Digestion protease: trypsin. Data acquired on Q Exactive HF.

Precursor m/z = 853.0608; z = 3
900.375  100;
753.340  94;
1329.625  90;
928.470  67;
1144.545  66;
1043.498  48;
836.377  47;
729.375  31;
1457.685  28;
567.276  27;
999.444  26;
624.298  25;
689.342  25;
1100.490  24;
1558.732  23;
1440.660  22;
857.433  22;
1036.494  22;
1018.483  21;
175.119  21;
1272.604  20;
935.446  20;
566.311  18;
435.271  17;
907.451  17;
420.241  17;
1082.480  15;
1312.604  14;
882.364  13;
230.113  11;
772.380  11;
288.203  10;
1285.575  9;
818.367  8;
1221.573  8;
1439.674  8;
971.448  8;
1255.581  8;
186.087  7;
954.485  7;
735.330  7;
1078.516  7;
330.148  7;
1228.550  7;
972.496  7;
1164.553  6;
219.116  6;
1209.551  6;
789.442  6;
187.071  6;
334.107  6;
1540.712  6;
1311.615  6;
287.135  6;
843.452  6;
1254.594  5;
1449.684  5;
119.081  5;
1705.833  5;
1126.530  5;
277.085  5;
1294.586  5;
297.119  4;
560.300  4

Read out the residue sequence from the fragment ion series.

The precursor sits at m/z 853.0608 with charge 3+, so the neutral mass is 2556.161 Da.

y ladder, read from the C-terminal end, beginning with water plus a proton (19.018):
y1 175.119: +156.101 = R
y2 288.203: +113.084 = L/I
y3 435.271: +147.068 = F
y4 566.311: +131.040 = M
y5 729.375: +163.064 = Y
y6 857.433: +128.058 = Q
y7 928.470: +71.037 = A
y8 1043.498: +115.028 = D
y9 1144.545: +101.047 = T
y10 1272.604: +128.059 = Q
y11 1329.625: +57.021 = G
y12 1457.685: +128.060 = Q
y13 1558.732: +101.047 = T
Step from the final y ion to the whole peptide (MH+): 998.44 = a stretch that the mass alone does not identify

Start at 1.007 (a proton) and follow the b series from the N-terminus:
b1 420.241: +419.234 = D with the terminal +304.21
b2 567.276: +147.035 = M(+15.99)
b3 624.298: +57.022 = G
b4 753.340: +129.042 = E
b5 900.375: +147.035 = M(+15.99)
b6 999.444: +99.069 = V
b7 1100.490: +101.046 = T
b8 1228.550: +128.060 = Q
b9 1285.575: +57.025 = G

Matched peptide: [+304.2071]-DM[+15.9949]GEM[+15.9949]VTQGQTDAQYMFLR. Calculated mass: 2556.162 Da. The masses do not tell L from I, so that choice is not read from the ladders.

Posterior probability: 0.99
Peak identities:
900.375	b5
753.340	b4
1329.625	y11
928.470	y7
1144.545	y9
1043.498	y8
836.377	b5-CH4SO
729.375	y5
1457.685	y12
567.276	b2
999.444	b6
624.298	b3
689.342	b4-CH4SO
1100.490	b7
1558.732	y13
1440.660	y12-NH3
857.433	y6
1036.494	b7-CH4SO
175.119	y1
1272.604	y10
935.446	b6-CH4SO
566.311	y4
435.271	y3
420.241	b1
1082.480	b7-H2O
1312.604	y11-NH3
882.364	b5-H2O
230.113	int TQ
288.203	y2
1285.575	b9
1221.573	b9-CH4SO
1439.674	y12-H2O
971.448	a6
1255.581	y10-NH3
186.087	int QG
735.330	b4-H2O
1228.550	b8
1164.553	b8-CH4SO
187.071	int GE
334.107	int M[+15.9949]GE
1540.712	y13-H2O
1311.615	y11-H2O
287.135	int TQG
1254.594	y10-H2O
1126.530	y9-H2O
277.085	int EM[+15.9949]
560.300	b3-CH4SO